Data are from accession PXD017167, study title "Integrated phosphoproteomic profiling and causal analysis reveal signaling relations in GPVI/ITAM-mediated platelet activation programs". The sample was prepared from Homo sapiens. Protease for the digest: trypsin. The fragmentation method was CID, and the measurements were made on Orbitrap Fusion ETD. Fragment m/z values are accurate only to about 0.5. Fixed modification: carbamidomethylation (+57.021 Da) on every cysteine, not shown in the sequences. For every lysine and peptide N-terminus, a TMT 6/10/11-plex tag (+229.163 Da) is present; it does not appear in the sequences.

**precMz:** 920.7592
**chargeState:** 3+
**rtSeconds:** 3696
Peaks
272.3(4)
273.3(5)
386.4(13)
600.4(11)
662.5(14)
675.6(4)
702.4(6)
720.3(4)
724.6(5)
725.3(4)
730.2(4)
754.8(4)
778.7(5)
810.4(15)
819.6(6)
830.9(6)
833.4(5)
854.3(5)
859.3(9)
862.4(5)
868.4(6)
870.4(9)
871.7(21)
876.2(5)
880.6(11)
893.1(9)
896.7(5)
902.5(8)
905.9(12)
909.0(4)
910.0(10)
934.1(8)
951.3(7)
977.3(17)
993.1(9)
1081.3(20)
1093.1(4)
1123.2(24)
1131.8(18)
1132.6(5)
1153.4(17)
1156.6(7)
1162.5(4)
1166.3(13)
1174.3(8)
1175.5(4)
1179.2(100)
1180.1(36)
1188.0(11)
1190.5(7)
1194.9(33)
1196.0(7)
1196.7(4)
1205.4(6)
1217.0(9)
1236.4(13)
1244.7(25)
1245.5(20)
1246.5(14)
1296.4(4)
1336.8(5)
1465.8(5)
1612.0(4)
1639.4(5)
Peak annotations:
272.3,y2+ +PR
386.4,y3+ +N
951.3,y8+
1194.9,y11+ +ADG
909.0,y16++
1336.8,b9+
1465.8,b10+ +E
819.6,b12++ +TA
905.9,b14++ +DG
934.1,b15++ +G
1131.8,b18++ +YMT
1188.0,b19++ +L
1156.6,b8-NH3+
810.4,b12-H2O++
1179.2,b19-H2O++
1236.4,b20-H2O++
600.4,y5+ or b3+
1081.3,y19++ or b17++
1196.0,y11+ M+1
Interpretation: QLEETNNDYETADGGYMTLNPR
Reliability: probable
Formula: C113[13C]4H179N30[15N]O44S
Calculated mass: 2759.2547 Da
Intensity explained: 42%
Bonds covered: 10 of 21
Organism: Homo sapiens